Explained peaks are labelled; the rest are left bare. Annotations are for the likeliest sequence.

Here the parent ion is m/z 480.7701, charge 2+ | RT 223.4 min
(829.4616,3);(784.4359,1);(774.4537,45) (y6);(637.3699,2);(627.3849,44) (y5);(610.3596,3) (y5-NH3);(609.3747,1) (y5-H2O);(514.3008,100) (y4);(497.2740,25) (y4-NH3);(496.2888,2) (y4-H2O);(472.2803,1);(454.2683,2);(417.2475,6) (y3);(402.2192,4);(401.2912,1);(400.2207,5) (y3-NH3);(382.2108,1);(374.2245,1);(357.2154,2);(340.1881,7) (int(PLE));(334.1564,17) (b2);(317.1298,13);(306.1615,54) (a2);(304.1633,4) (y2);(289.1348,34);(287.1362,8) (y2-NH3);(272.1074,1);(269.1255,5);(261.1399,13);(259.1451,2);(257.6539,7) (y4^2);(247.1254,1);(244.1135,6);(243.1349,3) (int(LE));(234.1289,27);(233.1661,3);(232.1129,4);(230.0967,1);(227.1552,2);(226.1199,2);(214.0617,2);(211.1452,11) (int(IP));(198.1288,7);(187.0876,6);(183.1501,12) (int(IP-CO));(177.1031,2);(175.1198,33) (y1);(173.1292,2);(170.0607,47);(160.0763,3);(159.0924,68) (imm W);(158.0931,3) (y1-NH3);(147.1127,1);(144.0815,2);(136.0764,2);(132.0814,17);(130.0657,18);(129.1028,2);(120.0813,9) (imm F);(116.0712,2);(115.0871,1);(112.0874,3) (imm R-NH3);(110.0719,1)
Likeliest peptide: WFIPLER - 99%
Calculated monoisotopic mass: 959.5229 Da; Mass error: +2.9 ppm; Share of listed intensity explained: 65%

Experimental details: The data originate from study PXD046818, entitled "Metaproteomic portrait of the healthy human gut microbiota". Sample conditions: organism: human gut metagenome; material: feces; clinical group: healthy. The protease used was trypsin. Recorded with HCD fragmentation (instrument: orbitrap).